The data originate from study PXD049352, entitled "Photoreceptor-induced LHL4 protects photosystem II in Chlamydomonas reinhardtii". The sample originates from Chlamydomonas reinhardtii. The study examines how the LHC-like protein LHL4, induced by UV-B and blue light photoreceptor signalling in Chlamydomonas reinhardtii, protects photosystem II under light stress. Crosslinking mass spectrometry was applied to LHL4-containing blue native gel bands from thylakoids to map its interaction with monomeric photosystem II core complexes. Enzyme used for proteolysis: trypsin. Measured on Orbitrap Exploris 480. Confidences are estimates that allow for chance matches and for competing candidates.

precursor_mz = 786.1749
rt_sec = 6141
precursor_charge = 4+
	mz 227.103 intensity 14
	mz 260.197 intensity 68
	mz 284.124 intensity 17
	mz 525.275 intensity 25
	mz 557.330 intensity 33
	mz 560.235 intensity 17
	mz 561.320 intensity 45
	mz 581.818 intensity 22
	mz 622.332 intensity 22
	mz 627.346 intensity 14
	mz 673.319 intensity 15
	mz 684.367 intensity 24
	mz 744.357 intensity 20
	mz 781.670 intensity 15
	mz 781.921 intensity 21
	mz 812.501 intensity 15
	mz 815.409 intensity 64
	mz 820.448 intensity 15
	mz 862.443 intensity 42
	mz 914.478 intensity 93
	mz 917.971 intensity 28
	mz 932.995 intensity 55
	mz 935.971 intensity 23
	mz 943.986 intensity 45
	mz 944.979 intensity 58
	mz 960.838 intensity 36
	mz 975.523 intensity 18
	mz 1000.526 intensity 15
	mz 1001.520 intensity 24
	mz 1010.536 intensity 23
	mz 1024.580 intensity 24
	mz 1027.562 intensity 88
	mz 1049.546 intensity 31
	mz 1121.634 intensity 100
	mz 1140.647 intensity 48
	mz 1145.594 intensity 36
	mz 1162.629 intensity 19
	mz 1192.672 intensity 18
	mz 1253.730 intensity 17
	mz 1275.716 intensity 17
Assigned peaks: 260.197 (y2) | 284.124 (b3-NH3) | 557.330 (y5) | 561.320 (y10++) | 627.346 (b6) | 684.367 (b7) | 781.670 (prec-H2O++++) | 781.921 (prec-NH3++++) | 812.501 (y7) | 815.409 (b8) | 914.478 (b9) | 935.971 (y17-H2O++) | 944.979 (y17++) | 1001.520 (y18++) | 1010.536 (b10-NH3) | 1024.580 (y9) | 1027.562 (b10) | 1049.546 (y19-NH3++) | 1121.634 (y10) | 1140.647 (b11) | 1192.672 (y11) | 1253.730 (b12)
Proposed sequence: KGDLNVGMVLILPEGFELAPPDRVPAEIK with an aluminium ion in place of three protons (+23.958 Da); the site is not settled
Confidence: uncertain, 40%
Precursor neutral mass: 3140.670 Da